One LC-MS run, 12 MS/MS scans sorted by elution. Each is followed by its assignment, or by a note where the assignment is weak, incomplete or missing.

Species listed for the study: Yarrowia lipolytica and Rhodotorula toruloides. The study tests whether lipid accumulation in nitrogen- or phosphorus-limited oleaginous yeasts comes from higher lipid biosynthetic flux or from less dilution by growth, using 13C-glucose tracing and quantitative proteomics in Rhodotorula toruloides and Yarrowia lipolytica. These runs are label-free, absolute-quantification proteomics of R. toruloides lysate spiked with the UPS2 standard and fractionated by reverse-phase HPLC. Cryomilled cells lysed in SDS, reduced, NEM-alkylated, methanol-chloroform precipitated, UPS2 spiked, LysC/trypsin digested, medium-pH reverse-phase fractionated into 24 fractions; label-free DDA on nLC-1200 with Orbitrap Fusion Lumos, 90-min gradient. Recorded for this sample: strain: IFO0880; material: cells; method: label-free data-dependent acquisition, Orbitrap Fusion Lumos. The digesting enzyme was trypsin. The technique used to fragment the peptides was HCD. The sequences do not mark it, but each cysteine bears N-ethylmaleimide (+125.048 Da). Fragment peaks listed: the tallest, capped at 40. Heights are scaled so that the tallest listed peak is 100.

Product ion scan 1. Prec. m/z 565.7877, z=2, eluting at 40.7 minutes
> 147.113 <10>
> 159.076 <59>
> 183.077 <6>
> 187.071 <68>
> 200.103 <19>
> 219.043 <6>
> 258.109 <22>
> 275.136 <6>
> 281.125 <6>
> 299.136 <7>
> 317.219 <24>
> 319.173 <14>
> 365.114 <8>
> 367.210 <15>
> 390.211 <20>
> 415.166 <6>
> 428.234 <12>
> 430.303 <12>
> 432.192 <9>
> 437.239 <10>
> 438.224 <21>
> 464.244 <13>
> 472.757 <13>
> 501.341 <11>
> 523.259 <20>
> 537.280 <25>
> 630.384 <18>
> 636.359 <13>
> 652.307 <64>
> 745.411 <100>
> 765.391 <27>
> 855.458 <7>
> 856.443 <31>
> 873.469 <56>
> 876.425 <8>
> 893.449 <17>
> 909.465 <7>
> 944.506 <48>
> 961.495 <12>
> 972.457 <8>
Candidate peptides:
* DAAQDEALGLK (0.99)
Calculated monoisotopic mass: 1129.5615 Da | Intensity explained: 62% | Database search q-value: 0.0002 | Order taken from the database: D1-A2, G9-L10
Peaks accounted for: 147.113 [y1 +K] | 317.219 [y3 +GL] | 430.303 [y4 +L] | 501.341 [y5 +A] | 630.384 [y6 +E] | 745.411 [y7 +D] | 873.469 [y8 +Q] | 437.239 [y8++] | 944.506 [y9 +A] | 472.757 [y9++] | 187.071 [b2 +DA] | 258.109 [b3 +A] | 855.458 [y8-H2O] | 856.443 [y8-NH3] | 428.234 [y8-H2O++] | 464.244 [y9-NH3++] | 159.076 [a2] | 200.103 [int. AQ]

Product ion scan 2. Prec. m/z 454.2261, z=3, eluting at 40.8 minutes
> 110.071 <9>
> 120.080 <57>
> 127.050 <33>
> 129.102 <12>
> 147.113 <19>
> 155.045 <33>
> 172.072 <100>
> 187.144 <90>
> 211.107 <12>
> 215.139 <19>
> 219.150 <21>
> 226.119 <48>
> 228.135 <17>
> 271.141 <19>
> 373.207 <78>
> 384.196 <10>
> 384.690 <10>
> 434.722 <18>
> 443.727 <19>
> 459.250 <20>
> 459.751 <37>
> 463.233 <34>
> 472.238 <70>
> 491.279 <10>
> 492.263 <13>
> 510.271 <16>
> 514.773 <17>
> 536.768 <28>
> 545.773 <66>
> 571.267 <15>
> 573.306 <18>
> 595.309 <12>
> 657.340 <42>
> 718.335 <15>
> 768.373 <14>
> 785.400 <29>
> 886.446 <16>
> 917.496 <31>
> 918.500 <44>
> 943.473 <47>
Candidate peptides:
* GNVFGTQFHPEK (0.99)
Calculated monoisotopic mass: 1359.6571 Da | Intensity explained: 63% | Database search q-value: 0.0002 | Order taken from the database: G1-N2, P10-E11
Peaks accounted for: 147.113 [y1 +K] | 373.207 [y3 +PE] | 510.271 [y4 +H] | 657.340 [y5 +F] | 785.400 [y6 +Q] | 886.446 [y7 +T] | 443.727 [y7++] | 943.473 [y8 +G] | 472.238 [y8++] | 545.773 [y9++ +F] | 595.309 [y10++ +V] | 172.072 [b2 +GN] | 271.141 [b3 +V] | 129.102 [y1-H2O] | 492.263 [y4-H2O] | 768.373 [y6-NH3] | 384.196 [y6-H2O++] | 384.690 [y6-NH3++] | 434.722 [y7-H2O++] | 463.233 [y8-H2O++] | 536.768 [y9-H2O++] | 155.045 [b2-NH3] | 110.071 [imm H] | 120.080 [imm F]

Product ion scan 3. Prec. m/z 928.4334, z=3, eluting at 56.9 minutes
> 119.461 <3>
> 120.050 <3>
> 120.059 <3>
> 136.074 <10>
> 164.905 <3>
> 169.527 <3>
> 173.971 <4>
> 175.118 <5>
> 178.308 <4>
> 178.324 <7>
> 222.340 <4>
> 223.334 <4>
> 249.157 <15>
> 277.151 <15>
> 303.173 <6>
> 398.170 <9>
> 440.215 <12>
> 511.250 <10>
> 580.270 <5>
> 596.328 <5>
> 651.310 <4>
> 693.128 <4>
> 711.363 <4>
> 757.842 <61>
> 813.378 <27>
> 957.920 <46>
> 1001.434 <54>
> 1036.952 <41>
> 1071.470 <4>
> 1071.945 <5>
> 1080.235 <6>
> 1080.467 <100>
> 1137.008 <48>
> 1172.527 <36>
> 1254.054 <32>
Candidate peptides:
* IYYALSASPTSDPARGEEQEWEQR (0.90)
Calculated monoisotopic mass: 2782.2835 Da | Intensity explained: 84% | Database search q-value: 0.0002 | Source protein: Serine/arginine repetitive matrix protein 2 (FGENESH: predicted gene_7.178, A0A0K3CH58) | Order taken from the database: I1-Y2, P9-D12, P13-E22
Peaks accounted for: 175.118 [y1 +R] | 303.173 [y2 +Q] | 757.842 [y12++] | 957.920 [y16++] | 1001.434 [y17++ +S] | 1036.952 [y18++ +A] | 1080.467 [y19++ +S] | 1137.008 [y20++ +L] | 1172.527 [y21++ +A] | 1254.054 [y22++ +Y] | 277.151 [b2 +IY] | 440.215 [b3 +Y] | 511.250 [b4 +A] | 711.363 [b6 +LS] | 1071.470 [y19-H2O++] | 1071.945 [y19-NH3++] | 249.157 [a2] | 136.074 [imm Y]

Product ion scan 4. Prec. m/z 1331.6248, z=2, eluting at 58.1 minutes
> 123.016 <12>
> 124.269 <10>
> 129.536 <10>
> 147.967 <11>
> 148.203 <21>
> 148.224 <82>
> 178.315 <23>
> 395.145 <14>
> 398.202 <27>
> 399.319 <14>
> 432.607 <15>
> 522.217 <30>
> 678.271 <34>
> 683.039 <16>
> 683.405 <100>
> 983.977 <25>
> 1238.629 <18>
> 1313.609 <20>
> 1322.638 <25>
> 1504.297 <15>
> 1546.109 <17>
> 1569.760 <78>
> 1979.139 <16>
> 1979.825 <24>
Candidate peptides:
* (ac)-SYQTSSPTAQPSFGHMTEPPQTLK (0.60)
* something else (0.40)
Peaks accounted for: 683.405 [y6] | 1238.629 [y11] | 1569.760 [y14 +PSF] | 983.977 [y18++] | 522.217 [b4] | 1979.825 [b18] | 678.271 [b6-H2O] | 398.202 [int. PTAQ]

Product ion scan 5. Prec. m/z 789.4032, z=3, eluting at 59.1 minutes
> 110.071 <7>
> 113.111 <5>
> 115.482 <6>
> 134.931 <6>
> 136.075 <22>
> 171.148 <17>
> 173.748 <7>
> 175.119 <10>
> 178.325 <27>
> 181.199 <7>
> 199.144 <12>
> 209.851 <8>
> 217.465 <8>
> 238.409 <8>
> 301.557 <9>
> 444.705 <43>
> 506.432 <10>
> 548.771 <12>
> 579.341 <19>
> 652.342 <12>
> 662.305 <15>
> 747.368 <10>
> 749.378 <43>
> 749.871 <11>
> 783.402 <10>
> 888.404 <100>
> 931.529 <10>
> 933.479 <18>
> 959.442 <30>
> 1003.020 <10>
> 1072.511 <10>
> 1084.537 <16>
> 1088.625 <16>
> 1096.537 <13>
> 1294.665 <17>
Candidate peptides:
* VVYPINHGTLEAIAPEEEGATR (0.90)
Calculated monoisotopic mass: 2365.1914 Da | Intensity explained: 57% | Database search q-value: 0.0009 | Order taken from the database: P4-A12, P15-E16, E17-T21
Peaks accounted for: 175.119 [y1 +R] | 662.305 [y6] | 888.404 [y8 +PE] | 444.705 [y8++] | 959.442 [y9 +A] | 1072.511 [y10 +I] | 1003.020 [y19++] | 1084.537 [y20++ +Y] | 199.144 [b2 +VV] | 1294.665 [b12] | 1096.537 [b21++] | 171.148 [a2] | 783.402 [p-H2O+++] | 110.071 [imm H] | 136.075 [imm Y]

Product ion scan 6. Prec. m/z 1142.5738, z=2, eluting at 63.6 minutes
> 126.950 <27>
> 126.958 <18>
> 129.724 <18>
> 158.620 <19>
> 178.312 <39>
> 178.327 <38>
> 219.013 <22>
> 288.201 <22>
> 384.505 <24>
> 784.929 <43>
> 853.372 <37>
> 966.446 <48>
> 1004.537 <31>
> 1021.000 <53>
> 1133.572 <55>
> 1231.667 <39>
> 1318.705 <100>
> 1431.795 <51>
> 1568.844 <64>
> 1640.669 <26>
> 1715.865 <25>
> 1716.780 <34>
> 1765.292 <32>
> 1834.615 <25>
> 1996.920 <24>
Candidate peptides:
* GEEASIEHLSQVTQLSTGEIR (0.90)
Calculated monoisotopic mass: 2283.1343 Da | Intensity explained: 56% | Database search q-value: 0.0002 | Order taken from the database: G1-E7, Q11-V12, T13-E19, I20-R21
Peaks accounted for: 288.201 [y2 +IR] | 1004.537 [y9] | 1231.667 [y11 +QV] | 1318.705 [y12 +S] | 1431.795 [y13 +L] | 1568.844 [y14 +H] | 784.929 [y14++] | 853.372 [b8] | 966.446 [b9 +L] | 1996.920 [b19] | 1133.572 [p-H2O++]

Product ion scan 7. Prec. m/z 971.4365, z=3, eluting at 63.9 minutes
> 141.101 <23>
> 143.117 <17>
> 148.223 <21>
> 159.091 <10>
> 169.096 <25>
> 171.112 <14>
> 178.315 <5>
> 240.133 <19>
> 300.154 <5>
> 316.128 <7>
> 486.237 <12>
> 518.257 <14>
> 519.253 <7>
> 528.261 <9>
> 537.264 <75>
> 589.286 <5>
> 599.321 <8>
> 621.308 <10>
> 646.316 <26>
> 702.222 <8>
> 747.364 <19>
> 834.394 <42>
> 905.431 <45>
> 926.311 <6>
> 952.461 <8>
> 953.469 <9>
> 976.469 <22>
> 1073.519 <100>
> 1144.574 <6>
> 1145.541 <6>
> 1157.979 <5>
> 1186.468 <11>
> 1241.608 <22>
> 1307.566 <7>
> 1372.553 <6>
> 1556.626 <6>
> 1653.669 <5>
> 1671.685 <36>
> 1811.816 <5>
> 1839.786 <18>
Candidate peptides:
* AVEWLFSHPDDDGSDPAPAASTGAGGGAEK (0.90)
Calculated monoisotopic mass: 2911.2897 Da | Intensity explained: 87% | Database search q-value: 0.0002 | Source protein: Ubiquitin carboxyl-terminal hydrolase (FGENESH: predicted gene_7.236, A0A0K3CHM8) | Order taken from the database: A1-V2, F6-D15, G25-K30
Peaks accounted for: 518.257 [y6] | 589.286 [y7 +A] | 646.316 [y8 +G] | 747.364 [y9 +T] | 834.394 [y10 +S] | 905.431 [y11 +A] | 976.469 [y12 +A] | 1073.519 [y13 +P] | 537.264 [y13++] | 1144.574 [y14 +A] | 1241.608 [y15 +P] | 621.308 [y15++] | 171.112 [b2 +AV] | 300.154 [b3 +E] | 486.237 [b4 +W] | 599.321 [b5 +L] | 1671.685 [b15] | 1839.786 [b17 +PA] | 528.261 [y13-H2O++] | 952.461 [b8-H2O] | 1653.669 [b15-H2O] | 143.117 [a2] | 141.101 [int. PA-CO] | 169.096 [int. PA] | 240.133 [int. APA] | 316.128 [int. EW] | 159.091 [imm W] | 953.469 [b8-H2O 13C]

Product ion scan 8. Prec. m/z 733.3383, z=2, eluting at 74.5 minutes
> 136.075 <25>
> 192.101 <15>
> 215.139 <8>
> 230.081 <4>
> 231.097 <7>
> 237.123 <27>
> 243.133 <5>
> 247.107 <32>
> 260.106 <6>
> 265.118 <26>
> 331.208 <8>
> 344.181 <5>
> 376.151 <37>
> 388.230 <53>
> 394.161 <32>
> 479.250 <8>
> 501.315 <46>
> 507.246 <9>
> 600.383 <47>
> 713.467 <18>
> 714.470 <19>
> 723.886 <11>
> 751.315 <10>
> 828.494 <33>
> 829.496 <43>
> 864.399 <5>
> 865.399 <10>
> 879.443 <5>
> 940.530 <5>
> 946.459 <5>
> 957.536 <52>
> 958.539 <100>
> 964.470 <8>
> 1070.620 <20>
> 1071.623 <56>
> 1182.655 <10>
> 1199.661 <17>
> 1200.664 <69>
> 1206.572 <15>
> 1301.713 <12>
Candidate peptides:
* MQCVDVEFLEK (0.60)
* something else (0.40)
Peaks accounted for: 879.443 [y7] | 1206.572 [y9 +CV] | 260.106 [b2 +MQ]
Looks chimeric with: YTEIEDIVIGGRV, charge 2, m/z 732.39; its peaks: 265.118 [b2] | 331.208 [y3] | 388.230 [y4] | 394.161 [b3] | 501.315 [y5] | 507.246 [b4] | 600.383 [y6] | 713.467 [y7] | 751.315 [b6] | 828.494 [y8] | 864.399 [b7] | 957.536 [y9] | 1070.620 [y10] | 1199.661 [y11]

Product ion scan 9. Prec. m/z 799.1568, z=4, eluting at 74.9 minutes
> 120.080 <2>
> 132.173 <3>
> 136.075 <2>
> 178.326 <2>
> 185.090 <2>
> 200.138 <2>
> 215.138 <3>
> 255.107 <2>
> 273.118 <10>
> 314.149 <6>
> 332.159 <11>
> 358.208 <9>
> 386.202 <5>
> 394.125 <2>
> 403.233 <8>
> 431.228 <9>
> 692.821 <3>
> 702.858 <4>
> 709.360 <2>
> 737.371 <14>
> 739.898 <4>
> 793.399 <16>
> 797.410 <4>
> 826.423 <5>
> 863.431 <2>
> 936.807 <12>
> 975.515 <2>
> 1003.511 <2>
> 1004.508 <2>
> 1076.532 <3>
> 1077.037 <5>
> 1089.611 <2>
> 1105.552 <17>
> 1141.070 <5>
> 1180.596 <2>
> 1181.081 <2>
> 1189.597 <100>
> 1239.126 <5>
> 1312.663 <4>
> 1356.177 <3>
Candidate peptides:
* ASNIPSFVPAPAFSVDDRGPYPPHLTSPTR (0.90)
Calculated monoisotopic mass: 3192.5992 Da | Intensity explained: 86% | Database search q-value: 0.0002 | Order taken from the database: A1-N3, P11-D16, R18-R30
Peaks accounted for: 739.898 [y13++] | 797.410 [y14++ +D] | 1105.552 [y20++] | 737.371 [y20+++] | 1141.070 [y21++ +A] | 1189.597 [y22++ +P] | 793.399 [y22+++] | 1239.126 [y23++ +V] | 826.423 [y23+++] | 1312.663 [y24++ +F] | 1356.177 [y25++ +S] | 936.807 [y26+++ +P] | 273.118 [b3 +ASN] | 386.202 [b4 +I] | 1180.596 [y22-H2O++] | 1181.081 [y22-NH3++] | 255.107 [b3-H2O] | 1004.508 [b20-H2O++] | 358.208 [a4] | 185.090 [int. PS] | 215.138 [int. LT] | 314.149 [int. PSF-H2O] | 332.159 [int. PSF] | 431.228 [int. PSFV] | 120.080 [imm F] | 136.075 [imm Y]

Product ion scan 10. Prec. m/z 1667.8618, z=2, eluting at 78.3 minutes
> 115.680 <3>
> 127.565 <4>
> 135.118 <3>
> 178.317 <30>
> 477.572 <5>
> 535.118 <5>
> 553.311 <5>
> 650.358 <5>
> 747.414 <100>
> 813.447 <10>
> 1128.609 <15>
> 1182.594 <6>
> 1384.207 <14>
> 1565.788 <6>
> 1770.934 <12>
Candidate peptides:
* VPAITSPFPNASPNATPGPYGGLPGGAVPPPPPSR (0.60)
* something else (0.40)
Peaks accounted for: 553.311 [y5] | 650.358 [y6 +P] | 747.414 [y7 +P] | 1128.609 [y12] | 813.447 [b8] | 1565.788 [b16]

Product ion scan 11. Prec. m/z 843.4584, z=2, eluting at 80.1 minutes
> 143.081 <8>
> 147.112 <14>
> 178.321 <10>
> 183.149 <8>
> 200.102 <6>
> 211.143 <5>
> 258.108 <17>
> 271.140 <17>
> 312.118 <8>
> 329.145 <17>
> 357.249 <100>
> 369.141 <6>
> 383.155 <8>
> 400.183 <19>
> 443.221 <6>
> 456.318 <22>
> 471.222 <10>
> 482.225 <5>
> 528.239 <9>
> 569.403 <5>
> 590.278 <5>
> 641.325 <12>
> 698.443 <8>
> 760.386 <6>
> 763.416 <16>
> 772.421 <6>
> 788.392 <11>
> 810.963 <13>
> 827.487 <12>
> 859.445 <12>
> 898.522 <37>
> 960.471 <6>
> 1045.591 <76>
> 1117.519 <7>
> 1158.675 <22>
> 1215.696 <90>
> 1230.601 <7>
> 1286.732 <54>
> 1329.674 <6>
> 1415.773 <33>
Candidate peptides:
* AAQEAGLFAEEIVPIK (0.99)
Calculated monoisotopic mass: 1684.9036 Da | Intensity explained: 90% | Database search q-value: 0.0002 | Order taken from the database: P14-I15
Peaks accounted for: 147.112 [y1 +K] | 357.249 [y3 +PI] | 456.318 [y4 +V] | 569.403 [y5 +I] | 698.443 [y6 +E] | 827.487 [y7 +E] | 898.522 [y8 +A] | 1045.591 [y9 +F] | 1158.675 [y10 +L] | 1215.696 [y11 +G] | 1286.732 [y12 +A] | 1415.773 [y13 +E] | 772.421 [y14++ +Q] | 143.081 [b2 +AA] | 271.140 [b3 +Q] | 400.183 [b4 +E] | 471.222 [b5 +A] | 528.239 [b6 +G] | 641.325 [b7 +L] | 788.392 [b8 +F] | 1117.519 [b11 +AEE] | 1230.601 [b12 +I] | 1329.674 [b13 +V] | 763.416 [y14-H2O++] | 383.155 [b4-NH3] | 443.221 [a5] | 183.149 [int. PI-CO] | 200.102 [int. AQ] | 211.143 [int. PI] | 258.108 [int. QE] | 329.145 [int. AQE]

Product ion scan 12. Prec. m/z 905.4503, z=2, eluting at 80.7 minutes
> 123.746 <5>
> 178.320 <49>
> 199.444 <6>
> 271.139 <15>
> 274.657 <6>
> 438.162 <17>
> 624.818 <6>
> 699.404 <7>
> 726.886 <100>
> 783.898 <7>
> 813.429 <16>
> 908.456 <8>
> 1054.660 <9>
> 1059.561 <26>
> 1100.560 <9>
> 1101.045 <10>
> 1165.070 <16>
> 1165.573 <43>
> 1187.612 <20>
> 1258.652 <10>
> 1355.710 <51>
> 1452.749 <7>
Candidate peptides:
* AGDNPPAQFVCPISLR (0.90)
Calculated monoisotopic mass: 1808.8880 Da | Intensity explained: 57% | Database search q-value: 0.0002 | Order taken from the database: A1-D3, F9-V10, C11-R16
Peaks accounted for: 813.429 [y6] | 1059.561 [y8 +FV] | 1187.612 [y9 +Q] | 1258.652 [y10 +A] | 1355.710 [y11 +P] | 1452.749 [y12 +P] | 726.886 [y12++] | 783.898 [y13++ +N] | 438.162 [b5-NH3]